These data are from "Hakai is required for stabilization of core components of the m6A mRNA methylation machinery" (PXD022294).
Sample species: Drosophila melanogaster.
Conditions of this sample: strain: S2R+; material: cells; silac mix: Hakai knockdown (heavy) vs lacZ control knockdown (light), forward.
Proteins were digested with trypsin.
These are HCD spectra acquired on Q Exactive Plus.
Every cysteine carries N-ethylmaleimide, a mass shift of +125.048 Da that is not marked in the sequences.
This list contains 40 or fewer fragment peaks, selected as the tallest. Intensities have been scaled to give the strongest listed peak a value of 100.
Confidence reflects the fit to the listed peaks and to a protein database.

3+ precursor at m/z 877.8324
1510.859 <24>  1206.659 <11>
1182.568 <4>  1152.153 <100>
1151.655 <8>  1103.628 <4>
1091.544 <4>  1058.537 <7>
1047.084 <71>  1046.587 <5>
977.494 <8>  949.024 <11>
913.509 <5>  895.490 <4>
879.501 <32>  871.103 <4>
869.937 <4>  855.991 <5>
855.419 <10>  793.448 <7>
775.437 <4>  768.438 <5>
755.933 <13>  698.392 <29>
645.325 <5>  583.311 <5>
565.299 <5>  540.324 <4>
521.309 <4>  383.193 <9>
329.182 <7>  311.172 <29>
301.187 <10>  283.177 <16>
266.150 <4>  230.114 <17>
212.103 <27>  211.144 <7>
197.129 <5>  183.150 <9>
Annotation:
internal PI-CO 183.150
internal VP 197.129
internal PI 211.144
b3-H2O 212.103
b3 230.114
a4 301.187
b4-H2O 311.172
b4 329.182
internal PVAD 383.193
b6-H2O 521.309
y5 540.324
internal PVADSI 583.311
y15++ 755.933
y17++ 855.991
y18++ 913.509
y19++ 949.024
b22++ 1046.587
y21++ 1047.084
y22++ 1103.628
y23++ 1152.153
y12 1206.659
y15 1510.859
Best hit: AASVPIPVADSIPAK[Label:13C(6)15N(2)]PQAAEAVANISK[Label:13C(6)15N(2)]
Match probability: 0.90
Formula: C104[13C]12H195N27[15N]4O37 | Theoretical neutral mass: 2630.4614 Da | Explained intensity: 71% | Bond coverage: 10 of 26 | Taxon: Drosophila melanogaster | Precursor neutral mass: 2630.475 Da | Stretches of unproven order: A1-S3, P7-V8, S11-I12, P13-K15, P16-V22, A23-K27